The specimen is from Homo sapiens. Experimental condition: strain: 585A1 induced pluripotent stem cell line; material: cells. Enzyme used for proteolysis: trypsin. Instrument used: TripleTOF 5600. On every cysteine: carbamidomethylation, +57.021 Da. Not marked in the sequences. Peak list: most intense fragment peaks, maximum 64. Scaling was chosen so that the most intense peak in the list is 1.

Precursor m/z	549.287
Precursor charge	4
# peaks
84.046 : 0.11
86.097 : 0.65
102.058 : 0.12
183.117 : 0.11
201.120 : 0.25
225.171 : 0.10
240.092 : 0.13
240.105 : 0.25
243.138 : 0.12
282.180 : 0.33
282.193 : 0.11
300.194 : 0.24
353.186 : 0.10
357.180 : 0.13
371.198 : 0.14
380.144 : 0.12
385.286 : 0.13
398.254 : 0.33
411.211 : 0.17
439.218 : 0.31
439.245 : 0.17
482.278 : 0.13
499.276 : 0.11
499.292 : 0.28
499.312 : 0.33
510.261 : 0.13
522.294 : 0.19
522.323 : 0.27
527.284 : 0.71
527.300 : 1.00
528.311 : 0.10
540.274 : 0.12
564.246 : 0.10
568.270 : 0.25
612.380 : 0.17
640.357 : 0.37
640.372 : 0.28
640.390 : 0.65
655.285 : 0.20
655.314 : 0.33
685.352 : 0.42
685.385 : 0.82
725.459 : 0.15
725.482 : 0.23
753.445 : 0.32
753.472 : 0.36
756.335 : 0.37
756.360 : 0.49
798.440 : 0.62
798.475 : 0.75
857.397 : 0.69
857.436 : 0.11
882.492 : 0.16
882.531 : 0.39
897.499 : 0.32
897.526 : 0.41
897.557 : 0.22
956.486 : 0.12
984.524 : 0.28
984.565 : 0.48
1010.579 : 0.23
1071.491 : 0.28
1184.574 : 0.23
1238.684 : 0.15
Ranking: {"RIQEIIEQLDVTTSEYEK": "confident, 99%"}
Mods: none
Share of listed intensity explained: 33%
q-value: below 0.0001
Protein match: 60 kDa heat shock protein, mitochondrial (HSPD1, P10809)
Residues: 370-387
Species: Homo sapiens
Residues whose order the peaks leave open: R1-Q3, Y16-K18
Fragment matches: immonium E-H2O (84.046), immonium L/I (86.097), int IQE-H2O (353.186), int QLD (357.180), int IQE (371.198), b3 (398.254), y3 (439.218), b4-NH3 (510.261), b4 (527.300), y4 (568.270), b5 (640.372), y5 (655.285), b6 (753.472), y6 (756.335), y7 (857.397), b7 (882.492), b8 (1010.579), y9 (1071.491), y10 (1184.574), b10 (1238.684)